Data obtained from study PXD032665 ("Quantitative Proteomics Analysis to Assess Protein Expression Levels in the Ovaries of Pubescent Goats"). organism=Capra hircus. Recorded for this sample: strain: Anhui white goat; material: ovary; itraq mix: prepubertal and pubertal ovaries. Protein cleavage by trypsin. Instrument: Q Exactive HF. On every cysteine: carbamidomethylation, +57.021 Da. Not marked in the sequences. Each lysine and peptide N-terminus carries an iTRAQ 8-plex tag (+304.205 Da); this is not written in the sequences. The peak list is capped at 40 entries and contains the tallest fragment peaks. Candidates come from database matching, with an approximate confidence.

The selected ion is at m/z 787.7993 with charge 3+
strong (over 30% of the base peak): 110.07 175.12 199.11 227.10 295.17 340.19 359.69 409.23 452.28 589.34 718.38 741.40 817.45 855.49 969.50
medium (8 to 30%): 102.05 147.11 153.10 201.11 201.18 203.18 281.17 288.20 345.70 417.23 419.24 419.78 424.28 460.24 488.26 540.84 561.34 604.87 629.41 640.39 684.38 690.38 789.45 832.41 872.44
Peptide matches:
1. TKLEQALNPEVLELR | very high, 99%
Mods: only the fixed ones
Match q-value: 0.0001
Neutral mass: 2360.376 Da
Assignments: 102.05 -> E immonium, 175.12 -> y1, 288.20 -> y2, 419.24 -> y7-H2O^2, 419.78 -> b2^2, 540.84 -> b4^2, 604.87 -> b5^2, 629.41 -> y5, 640.39 -> b6^2, 741.40 -> y6-NH3, 855.49 -> y7